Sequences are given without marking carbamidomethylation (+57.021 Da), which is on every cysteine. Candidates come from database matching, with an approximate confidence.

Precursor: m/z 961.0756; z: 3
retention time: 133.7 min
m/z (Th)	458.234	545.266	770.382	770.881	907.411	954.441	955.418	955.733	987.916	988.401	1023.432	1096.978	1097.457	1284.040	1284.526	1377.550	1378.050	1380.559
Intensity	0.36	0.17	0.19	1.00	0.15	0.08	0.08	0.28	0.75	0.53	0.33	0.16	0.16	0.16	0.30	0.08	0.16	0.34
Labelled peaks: y4 = 458.234; y5 +S = 545.266; y13 = 1380.559; y18++ = 987.916; y19++ +A = 1023.432; y20++ +F = 1096.978; y23++ +DMQ = 1284.040; b7 = 907.411; prec-NH3+++ = 955.418
ID: KWDMQFAPSICHGCSSGCNISPGER
Probability correct: 0.90
Alternatives: none
Formula: C119H181N37O39S4
Precursor mass error: -5.2 ppm
Matched intensity: 47%
Protein's organism: Pseudomonas putida
Observed mass: 2880.205 Da

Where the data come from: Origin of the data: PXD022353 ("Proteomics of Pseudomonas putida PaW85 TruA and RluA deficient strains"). In terms of species, the sample is from Pseudomonas putida KT2440. The proteins were cleaved with trypsin. The peptides were measured on LTQ Orbitrap XL.